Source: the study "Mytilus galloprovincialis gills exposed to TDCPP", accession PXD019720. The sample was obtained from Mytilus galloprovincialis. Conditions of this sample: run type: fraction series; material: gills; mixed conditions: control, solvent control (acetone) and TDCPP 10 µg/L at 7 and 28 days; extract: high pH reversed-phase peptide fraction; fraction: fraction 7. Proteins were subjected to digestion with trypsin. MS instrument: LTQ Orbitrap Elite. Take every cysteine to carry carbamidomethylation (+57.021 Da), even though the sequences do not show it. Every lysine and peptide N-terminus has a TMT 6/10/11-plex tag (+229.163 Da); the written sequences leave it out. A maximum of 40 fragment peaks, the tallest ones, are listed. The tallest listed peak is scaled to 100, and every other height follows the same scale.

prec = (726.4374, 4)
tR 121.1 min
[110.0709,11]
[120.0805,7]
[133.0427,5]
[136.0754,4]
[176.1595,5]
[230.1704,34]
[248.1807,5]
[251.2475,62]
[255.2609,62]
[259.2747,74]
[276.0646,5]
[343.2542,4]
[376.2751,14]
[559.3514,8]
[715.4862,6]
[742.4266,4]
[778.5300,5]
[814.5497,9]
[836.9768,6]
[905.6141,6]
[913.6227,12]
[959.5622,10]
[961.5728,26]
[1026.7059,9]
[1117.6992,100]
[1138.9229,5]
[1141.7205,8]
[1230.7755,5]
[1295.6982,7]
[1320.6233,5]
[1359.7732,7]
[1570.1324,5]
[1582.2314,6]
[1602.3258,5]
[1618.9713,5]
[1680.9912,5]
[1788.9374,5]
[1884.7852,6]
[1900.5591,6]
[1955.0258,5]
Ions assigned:
  376.28 y(1)
  905.61 y(4)
  1117.70 y(6)
  559.35 y(6)++
  1230.78 y(7)
  715.49 b(3)
  814.55 b(4)
  913.62 b(5)
  1026.71 b(6)
  1141.72 b(7)
  836.98 b(12)++
  742.43 internal PDATK
  133.04 immonium C(cam)
  230.17 tag ion
Suggested sequence: KGAVVIDCGINSIPDATKK (confidence 0.99)
Calculated monoisotopic mass: 2901.7133 Da
Precursor error: +2.5 ppm
Share of listed intensity explained: 39%
Bond coverage: 9 of 18
Source protein: C-1-tetrahydrofolate synthase, cytoplasmic (MGAL_10B025990, A0A8B6GBK5)